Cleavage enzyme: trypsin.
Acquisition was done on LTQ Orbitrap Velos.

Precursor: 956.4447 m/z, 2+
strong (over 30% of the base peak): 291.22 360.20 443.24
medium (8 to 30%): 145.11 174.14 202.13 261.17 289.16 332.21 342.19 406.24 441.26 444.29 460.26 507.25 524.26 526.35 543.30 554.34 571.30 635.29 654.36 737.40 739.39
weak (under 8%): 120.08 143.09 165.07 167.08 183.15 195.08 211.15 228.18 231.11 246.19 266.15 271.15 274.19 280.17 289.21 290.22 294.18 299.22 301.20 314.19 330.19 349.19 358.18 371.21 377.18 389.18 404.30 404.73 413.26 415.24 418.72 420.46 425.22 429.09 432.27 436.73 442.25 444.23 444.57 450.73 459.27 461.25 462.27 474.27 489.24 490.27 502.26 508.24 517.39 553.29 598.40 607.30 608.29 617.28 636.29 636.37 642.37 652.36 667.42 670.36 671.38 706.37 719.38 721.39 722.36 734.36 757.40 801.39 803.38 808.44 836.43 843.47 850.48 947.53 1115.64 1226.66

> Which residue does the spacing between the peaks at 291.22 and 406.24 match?
The residue matching the gap of 115.02 is aspartate (D), residue mass 115.03.

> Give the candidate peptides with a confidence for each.
[iTRAQ4plex]-GSAM[Oxidation]QVS[Phospho]PLM[Oxidation]FTDK[iTRAQ4plex] (99%)

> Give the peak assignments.
120.08 → F immonium
145.11 → tag ion
174.14 → a1
183.15 → internal PL-CO
202.13 → b1
211.15 → internal PL
261.17 → a2
271.15 → b2-H2O
274.19 → y1-NH3
289.16 → b2
291.22 → y1
332.21 → a3
342.19 → b3-H2O
358.18 → internal PLM[Oxidation]
360.20 → b3
406.24 → y2
443.24 → b4-CH4SO
490.27 → y3-NH3
571.30 → b5-CH4SO
607.30 → a5
617.28 → b5-H2O
635.29 → b5
654.36 → y4
670.36 → b6-CH4SO
706.37 → a6
734.36 → b6
737.40 → y5-CH4SO
801.39 → y5
803.38 → b7-H3PO4
850.48 → y6-CH4SO
947.53 → y7-CH4SO